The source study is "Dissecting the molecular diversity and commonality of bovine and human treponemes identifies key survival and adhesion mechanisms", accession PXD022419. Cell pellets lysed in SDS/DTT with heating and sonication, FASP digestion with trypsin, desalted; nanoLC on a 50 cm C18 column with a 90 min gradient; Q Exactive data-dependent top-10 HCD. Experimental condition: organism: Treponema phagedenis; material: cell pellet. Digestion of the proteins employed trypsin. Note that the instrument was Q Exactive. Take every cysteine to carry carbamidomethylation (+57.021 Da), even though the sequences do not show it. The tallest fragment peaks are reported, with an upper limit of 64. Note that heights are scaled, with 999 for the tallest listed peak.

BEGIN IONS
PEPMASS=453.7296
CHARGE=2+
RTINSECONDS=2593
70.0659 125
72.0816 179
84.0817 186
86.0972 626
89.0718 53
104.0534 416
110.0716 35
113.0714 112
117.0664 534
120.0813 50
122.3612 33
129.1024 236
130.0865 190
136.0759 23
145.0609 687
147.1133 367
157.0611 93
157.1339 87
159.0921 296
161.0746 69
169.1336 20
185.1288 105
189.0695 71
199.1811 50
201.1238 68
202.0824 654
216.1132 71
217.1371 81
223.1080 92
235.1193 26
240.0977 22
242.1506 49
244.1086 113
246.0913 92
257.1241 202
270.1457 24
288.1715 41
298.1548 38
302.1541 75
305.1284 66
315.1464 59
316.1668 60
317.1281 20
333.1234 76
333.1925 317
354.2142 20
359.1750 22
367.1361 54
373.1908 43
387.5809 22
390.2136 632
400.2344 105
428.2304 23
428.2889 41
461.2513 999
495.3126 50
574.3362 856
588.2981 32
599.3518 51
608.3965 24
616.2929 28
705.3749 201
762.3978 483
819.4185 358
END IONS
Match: SGGMLAGWK (confident, 99%)
PTMs: none | Elemental formula: C40H63N11O11S | Explained intensity: 83% | Peptide ends: one end was not made by the enzyme | Residues whose order the peaks leave open: none
Fragment annotation: [(84.0817, "imm(K-NH3)"), (86.0972, "imm(L/I)"), (104.0534, "imm(M)"), (117.0664, "a2"), (129.1024, "y1-H2O"), (130.0865, "y1-NH3"), (145.0609, "b2"), (147.1133, "y1"), (157.1339, "int LA-CO"), (159.0921, "imm(W)"), (161.0746, "int GM-CO"), (185.1288, "int LA"), (189.0695, "int GM"), (202.0824, "b3"), (216.1132, "int GW-CO"), (242.1506, "int LAG"), (244.1086, "int GW"), (246.0913, "int GGM"), (302.1541, "int GML"), (305.1284, "a4"), (315.1464, "int AGW"), (316.1668, "y2-NH3"), (333.1234, "b4"), (333.1925, "y2"), (359.1750, "int GGML"), (373.1908, "y3-NH3"), (390.2136, "y3"), (428.2304, "int LAGW"), (461.2513, "y4"), (574.3362, "y5"), (705.3749, "y6"), (762.3978, "y7"), (819.4185, "y8")]